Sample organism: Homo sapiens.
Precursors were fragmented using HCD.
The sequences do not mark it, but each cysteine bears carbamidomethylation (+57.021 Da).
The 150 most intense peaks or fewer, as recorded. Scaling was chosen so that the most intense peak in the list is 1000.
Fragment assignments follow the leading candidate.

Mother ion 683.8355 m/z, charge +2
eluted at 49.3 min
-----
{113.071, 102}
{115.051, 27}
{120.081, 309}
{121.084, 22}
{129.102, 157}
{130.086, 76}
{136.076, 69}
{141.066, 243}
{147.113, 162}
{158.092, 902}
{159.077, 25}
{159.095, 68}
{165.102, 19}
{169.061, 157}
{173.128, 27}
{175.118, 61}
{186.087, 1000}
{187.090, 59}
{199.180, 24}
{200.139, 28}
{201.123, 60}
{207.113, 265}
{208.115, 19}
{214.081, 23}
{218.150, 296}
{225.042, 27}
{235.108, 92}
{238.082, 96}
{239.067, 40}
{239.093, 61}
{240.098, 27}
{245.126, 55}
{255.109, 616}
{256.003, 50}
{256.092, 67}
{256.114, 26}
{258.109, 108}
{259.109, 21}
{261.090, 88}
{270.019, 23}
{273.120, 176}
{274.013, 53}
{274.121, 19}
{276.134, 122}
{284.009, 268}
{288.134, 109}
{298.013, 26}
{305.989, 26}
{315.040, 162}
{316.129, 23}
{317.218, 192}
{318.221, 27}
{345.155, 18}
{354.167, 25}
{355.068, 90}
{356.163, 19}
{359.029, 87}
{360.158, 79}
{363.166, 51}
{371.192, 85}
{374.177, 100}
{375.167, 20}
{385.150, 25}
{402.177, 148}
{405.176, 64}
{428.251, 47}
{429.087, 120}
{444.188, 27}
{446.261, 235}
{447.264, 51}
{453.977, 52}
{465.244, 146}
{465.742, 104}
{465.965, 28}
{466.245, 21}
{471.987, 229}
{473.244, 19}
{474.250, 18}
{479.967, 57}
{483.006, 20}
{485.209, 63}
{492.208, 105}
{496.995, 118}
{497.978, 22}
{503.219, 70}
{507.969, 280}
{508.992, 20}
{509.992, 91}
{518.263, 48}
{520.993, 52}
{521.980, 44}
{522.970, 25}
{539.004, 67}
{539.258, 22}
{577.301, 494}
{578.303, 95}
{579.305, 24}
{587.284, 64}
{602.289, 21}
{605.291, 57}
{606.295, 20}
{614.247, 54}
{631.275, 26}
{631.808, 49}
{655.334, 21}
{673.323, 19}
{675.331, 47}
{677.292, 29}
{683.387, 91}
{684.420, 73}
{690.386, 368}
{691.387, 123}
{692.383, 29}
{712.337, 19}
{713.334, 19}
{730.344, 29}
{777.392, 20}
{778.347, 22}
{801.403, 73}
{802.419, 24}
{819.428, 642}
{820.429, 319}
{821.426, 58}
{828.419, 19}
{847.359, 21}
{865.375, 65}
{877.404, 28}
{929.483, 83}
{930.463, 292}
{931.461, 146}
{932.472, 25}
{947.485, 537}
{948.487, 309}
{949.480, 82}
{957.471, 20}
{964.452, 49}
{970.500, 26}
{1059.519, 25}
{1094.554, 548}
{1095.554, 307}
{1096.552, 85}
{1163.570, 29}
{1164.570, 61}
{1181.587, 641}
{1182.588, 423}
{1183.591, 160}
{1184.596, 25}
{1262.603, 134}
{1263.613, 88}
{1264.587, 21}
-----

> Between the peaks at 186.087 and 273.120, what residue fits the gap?
Delta = 87.033; match: serine (S) (residue mass 87.032).

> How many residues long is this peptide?
Residues: 12.

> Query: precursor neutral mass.
Subtract 1.00728 from the m/z and multiply the result by 2: 1365.656 Da.

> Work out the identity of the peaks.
{"147.113": "y1", "218.150": "y2", "317.218": "y3", "446.261": "y4", "577.301": "y5", "690.386": "y6", "819.428": "y7", "947.485": "y8", "1094.554": "y9", "1181.587": "y10", "186.087": "b2", "273.120": "b3", "677.292": "b6", "129.102": "y1-H2O", "130.086": "y1-NH3", "200.139": "y2-H2O", "201.123": "y2-NH3", "428.251": "y4-H2O", "929.483": "y8-H2O", "930.463": "y8-NH3", "465.244": "y8-H2O(2+)", "1163.570": "y10-H2O", "1164.570": "y10-NH3", "169.061": "b2-NH3", "255.109": "b3-H2O", "256.092": "b3-NH3", "402.177": "b4-H2O", "158.092": "a2", "245.126": "a3", "141.066": "internal AS-H2O", "159.077": "internal AS", "207.113": "internal SF-CO", "235.108": "internal SF", "240.098": "internal QE-H2O", "258.109": "internal QE", "261.090": "internal ME", "276.134": "internal FQ", "345.155": "internal SFQ-H2O", "356.163": "internal EIM-H2O", "360.158": "internal MEV", "363.166": "internal SFQ", "371.192": "internal QEI", "374.177": "internal EIM", "405.176": "internal FQE", "473.244": "internal IMEV", "492.208": "internal SFQE", "503.219": "internal EIME", "518.263": "internal FQEI", "120.081": "imm F", "121.084": "imm F+i", "159.095": "a2+i", "187.090": "b2+i", "208.115": "internal SF-CO+i", "256.114": "b3-H2O+i", "259.109": "internal QE+i", "274.121": "b3+i", "318.221": "y3+i", "447.264": "y4+i", "465.742": "y8-H2O(2+)+i", "466.245": "y8-H2O(2+)+2i", "578.303": "y5+i", "579.305": "y5+2i", "691.387": "y6+i", "820.429": "y7+i", "821.426": "y7+2i", "931.461": "y8-NH3+i", "932.472": "y8-NH3+2i", "948.487": "y8+i", "1095.554": "y9+i", "1096.552": "y9+2i", "1182.588": "y10+i", "1183.591": "y10+2i", "1184.596": "y10+3i"}

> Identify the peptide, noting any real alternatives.
NASFQEIMEVAK (confidence 99%)

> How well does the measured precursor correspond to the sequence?
Referenced to the computed m/z of 683.8372, the error is -2.5 ppm.

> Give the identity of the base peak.
The peak at m/z 186.087 comes from b2, that is, the first 2 residues (NA), charge 1+.